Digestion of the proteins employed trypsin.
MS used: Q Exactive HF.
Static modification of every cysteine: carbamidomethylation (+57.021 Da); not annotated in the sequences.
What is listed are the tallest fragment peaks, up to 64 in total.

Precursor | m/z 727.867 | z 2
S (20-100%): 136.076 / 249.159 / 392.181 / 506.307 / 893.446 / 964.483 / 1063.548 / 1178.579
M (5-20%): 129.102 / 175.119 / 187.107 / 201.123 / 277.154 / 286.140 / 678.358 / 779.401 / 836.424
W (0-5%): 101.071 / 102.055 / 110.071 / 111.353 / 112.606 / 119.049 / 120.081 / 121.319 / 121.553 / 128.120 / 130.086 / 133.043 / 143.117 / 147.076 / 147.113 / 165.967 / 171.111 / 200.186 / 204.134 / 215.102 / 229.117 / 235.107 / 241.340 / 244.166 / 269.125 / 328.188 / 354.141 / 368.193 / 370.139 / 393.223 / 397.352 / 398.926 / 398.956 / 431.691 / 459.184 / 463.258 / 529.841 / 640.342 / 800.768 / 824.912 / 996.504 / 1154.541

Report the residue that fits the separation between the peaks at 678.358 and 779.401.
The residue mass of threonine (T) is 101.048, which matches the gap of 101.043.

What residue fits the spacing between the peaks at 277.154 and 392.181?
Between the peaks lies a gap of 115.027, matching aspartate (D), for which the residue mass is 115.027.

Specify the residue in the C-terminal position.
It is arginine (R).

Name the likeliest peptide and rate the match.
* YLDVAGGTGDIAFR (confidence 99%)

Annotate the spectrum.
- 893.45: y9
- 964.48: y10
- 136.08: immonium Y
- 249.16: a2
- 392.18: b3
- 1178.58: y12
- 506.31: y4
- 1063.55: y11
- 277.15: b2
- 836.42: y8
- 678.36: y6
- 201.12: int LD-CO
- 175.12: y1
- 187.11: int DV-CO
- 286.14: int DVA
- 779.40: y7
- 215.10: int DV
- 229.12: int LD
- 120.08: immonium F
- 328.19: int LDV
- 143.12: int VA-CO
- 393.22: y3
- 171.11: int VA

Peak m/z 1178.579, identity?
The peak at m/z 1178.579 is assigned to y12, which represents the last 12 residues (DVAGGTGDIAFR), charge 1+.

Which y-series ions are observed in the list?
y1, y3, y4, y6, y7, y8, y9, y10, y11 and y12.